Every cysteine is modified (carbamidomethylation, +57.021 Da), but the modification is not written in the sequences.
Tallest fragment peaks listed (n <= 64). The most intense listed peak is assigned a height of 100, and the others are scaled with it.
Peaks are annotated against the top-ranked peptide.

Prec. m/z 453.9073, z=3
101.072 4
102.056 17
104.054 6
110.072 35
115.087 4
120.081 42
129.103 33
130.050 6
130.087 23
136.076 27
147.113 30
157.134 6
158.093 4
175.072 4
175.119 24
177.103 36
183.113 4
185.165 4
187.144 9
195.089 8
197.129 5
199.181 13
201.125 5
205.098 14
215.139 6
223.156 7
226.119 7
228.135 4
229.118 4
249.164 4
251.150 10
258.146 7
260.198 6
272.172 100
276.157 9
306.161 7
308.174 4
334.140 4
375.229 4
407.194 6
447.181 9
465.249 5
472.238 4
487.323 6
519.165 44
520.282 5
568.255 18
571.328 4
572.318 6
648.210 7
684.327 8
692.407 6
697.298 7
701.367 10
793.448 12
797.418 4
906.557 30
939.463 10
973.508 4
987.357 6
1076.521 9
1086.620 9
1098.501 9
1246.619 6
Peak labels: y1 = 147.113, y2 = 276.157, y3 = 407.194, y4 = 520.282, y9 = 939.463, y10 = 1076.521, y12 = 1246.619, y1-H2O = 129.103, y1-NH3 = 130.087, y2-H2O = 258.146, a2 = 199.181, internal LGH = 308.174, imm E = 102.056, imm M = 104.054, imm H = 110.072, imm Y = 136.076
Top hit: ILGHGAAGYLMEK
Chance of being right: 0.99
Monoisotopic mass: 1358.7017 Da; Error: -1.2 ppm; Cleavages seen: 7 of 12; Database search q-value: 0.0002; Neutral mass: 1358.700 Da; Order not fixed by the main ion series: L2-G3, G5-Y9

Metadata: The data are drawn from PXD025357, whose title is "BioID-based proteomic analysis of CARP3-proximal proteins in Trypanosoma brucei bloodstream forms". The sample is from Trypanosoma brucei. Sample conditions: material: cells; time: bloodstream form. The proteins had been digested by trypsin. Note that the instrument was Q Exactive. Processing: isotope clusters collapsed and converted to charge 1; other peaks left as measured.